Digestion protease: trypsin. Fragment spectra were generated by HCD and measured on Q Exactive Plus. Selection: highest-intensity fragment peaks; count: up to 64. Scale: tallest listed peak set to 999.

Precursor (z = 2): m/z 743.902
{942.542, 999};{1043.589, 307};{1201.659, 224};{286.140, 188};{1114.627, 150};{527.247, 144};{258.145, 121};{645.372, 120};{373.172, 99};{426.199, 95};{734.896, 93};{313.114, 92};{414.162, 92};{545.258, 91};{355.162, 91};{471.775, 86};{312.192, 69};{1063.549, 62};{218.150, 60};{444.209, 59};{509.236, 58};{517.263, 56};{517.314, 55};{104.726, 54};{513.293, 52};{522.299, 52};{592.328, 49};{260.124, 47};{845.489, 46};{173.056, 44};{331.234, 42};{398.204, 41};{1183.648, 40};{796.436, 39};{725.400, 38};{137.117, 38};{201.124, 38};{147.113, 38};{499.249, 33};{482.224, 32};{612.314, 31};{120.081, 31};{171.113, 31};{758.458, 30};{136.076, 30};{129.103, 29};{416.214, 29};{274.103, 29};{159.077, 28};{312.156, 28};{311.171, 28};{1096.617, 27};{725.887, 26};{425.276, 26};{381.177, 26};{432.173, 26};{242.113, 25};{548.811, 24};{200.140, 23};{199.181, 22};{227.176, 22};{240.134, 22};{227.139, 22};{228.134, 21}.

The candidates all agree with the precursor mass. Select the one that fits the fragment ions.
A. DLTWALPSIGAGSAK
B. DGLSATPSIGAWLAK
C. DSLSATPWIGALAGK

(B)

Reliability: confident, 99%
Fragment matches: {"y1+ +K": 147.113, "y2+ +A": 218.150, "y3+ +L": 331.234, "y4+ +W": 517.314, "y6+ +GA": 645.372, "y7+ +I": 758.458, "y8+ +S": 845.489, "y9+ +P": 942.542, "y9++": 471.775, "y10+ +T": 1043.589, "y10++": 522.299, "y11+ +A": 1114.627, "y12+ +S": 1201.659, "b2+ +DG": 173.056, "b3+ +L": 286.140, "b4+ +S": 373.172, "b5+ +A": 444.209, "b6+ +T": 545.258, "y1-H2O+": 129.103, "y2-H2O+": 200.140, "y2-NH3+": 201.124, "y10-H2O++": 513.293, "y11-H2O+": 1096.617, "y11-H2O++": 548.811, "y12-H2O+": 1183.648, "y12-H2O++": 592.328, "b4-H2O+": 355.162, "b5-H2O+": 426.199, "b6-H2O+": 527.247, "a3+": 258.145, "a5+": 416.214, "a6+": 517.263, "p-H2O++": 734.896, "int. SA": 159.077, "int. GL": 171.113, "int. SAT-H2O": 242.113, "int. SAT": 260.124, "int. PSIGAW": 612.314}